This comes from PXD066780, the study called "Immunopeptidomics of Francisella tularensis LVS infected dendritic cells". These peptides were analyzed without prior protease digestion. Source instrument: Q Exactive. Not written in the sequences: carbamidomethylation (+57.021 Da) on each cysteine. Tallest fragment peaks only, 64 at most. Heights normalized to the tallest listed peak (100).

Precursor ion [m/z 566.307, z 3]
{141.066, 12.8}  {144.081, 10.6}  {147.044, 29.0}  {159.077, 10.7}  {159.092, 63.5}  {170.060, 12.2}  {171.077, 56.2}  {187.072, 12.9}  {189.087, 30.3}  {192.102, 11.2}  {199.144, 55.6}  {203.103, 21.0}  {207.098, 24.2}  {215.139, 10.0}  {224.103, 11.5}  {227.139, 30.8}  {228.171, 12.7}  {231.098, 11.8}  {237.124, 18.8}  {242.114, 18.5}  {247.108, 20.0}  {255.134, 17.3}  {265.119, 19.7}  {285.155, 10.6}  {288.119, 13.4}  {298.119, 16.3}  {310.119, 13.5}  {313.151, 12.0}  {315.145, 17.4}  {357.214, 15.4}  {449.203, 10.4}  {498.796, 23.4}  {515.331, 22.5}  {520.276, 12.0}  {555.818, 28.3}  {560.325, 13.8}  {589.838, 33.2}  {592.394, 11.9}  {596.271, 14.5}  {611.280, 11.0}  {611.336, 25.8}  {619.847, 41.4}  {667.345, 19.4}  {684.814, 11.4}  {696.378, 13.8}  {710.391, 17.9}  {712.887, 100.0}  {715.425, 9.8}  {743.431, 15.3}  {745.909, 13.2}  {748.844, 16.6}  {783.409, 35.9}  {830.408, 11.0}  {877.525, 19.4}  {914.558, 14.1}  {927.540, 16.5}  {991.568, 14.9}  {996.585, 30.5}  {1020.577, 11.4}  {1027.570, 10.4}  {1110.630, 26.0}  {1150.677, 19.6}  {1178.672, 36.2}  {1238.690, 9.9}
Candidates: {"YTAKGLFRAAVPSGAST": 0.90}
Elemental formula: C76H121N21O23
Assigned peaks: 207.098 = y2+ | 265.119 = b2+ | 1178.672 = b11+ | 589.838 = b11++ | 710.391 = b14++ | 745.909 = b15++ | 189.087 = y2-H2O+ | 247.108 = b2-H2O+ | 237.124 = a2+ | 1150.677 = a11+